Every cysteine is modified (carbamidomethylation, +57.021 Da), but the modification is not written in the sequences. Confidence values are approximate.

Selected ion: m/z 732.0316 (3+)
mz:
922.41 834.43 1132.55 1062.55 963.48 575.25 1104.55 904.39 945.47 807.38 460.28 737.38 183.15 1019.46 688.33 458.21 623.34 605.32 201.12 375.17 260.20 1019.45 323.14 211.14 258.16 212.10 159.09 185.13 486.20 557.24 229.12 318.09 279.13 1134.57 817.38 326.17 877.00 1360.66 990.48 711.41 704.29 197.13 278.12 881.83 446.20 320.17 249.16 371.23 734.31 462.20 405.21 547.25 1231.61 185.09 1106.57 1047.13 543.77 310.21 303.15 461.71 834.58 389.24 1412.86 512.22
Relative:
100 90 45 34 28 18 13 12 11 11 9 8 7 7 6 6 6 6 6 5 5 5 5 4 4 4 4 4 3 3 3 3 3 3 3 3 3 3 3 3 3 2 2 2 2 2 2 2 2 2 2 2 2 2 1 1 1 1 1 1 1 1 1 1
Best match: YRWVSDDPLVEPNYAEIK, probability 99%
Chemical formula: C101H148N24O31 | Theoretical neutral mass: 2193.0742 Da | Precursor error: -0.6 ppm | Explained intensity: 87% | Bonds covered: 13 of 17 | Protein match: Alkyl hydroperoxide reductase (NVIE_013750, A0A060HG58) | Residues: 148-165 | Organism: Nitrososphaera viennensis | Order not fixed by the main ion series: Y1-R2, W3-V4, S5-D6, I17-K18
Explained peaks:
| m/z | ion |
|---|---|
| 260.20 | y2 +IK |
| 389.24 | y3 +E |
| 460.28 | y4 +A |
| 623.34 | y5 +Y |
| 737.38 | y6 +N |
| 834.43 | y7 +P |
| 963.48 | y8 +E |
| 1062.55 | y9 +V |
| 320.17 | b2 +YR |
| 605.32 | b4 +WV |
| 807.38 | b6 +SD |
| 922.41 | b7 +D |
| 461.71 | b7²⁺ |
| 1019.46 | b8 +P |
| 1132.55 | b9 +L |
| 1231.61 | b10 +V |
| 1360.66 | b11 +E |
| 371.23 | y3-H2O |
| 945.47 | y8-H2O |
| 303.15 | b2-NH3 |
| 904.39 | b7-H2O |
| 1104.55 | a9 |
| 183.15 | internal PL-CO |
| 201.12 | internal VE-CO |
| 211.14 | internal PL |
| 212.10 | internal PN |
| 229.12 | internal VE |
| 278.12 | internal NY |
| 310.21 | internal PLV |
| 318.09 | internal SDD |
| 326.17 | internal DPL |
| 375.17 | internal PNY |
| 446.20 | internal PNYA |
| 575.25 | internal PNYAE |
| 688.33 | internal PNYAEI |
| 159.09 | imm. W |

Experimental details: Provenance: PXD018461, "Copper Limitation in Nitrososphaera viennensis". Material from Nitrososphaera viennensis EN76 was analysed. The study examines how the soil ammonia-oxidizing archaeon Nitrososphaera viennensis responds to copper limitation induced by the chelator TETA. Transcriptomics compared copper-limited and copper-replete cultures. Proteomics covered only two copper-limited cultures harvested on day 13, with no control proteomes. Experimental condition: strain: EN76; material: cells; treatment: copper limitation (TETA chelator); time: 13 days; extract: TRIzol protein extract. Digestion protease: trypsin. Recorded on Q Exactive Plus. Note that fragments of known charge are reported as if singly charged.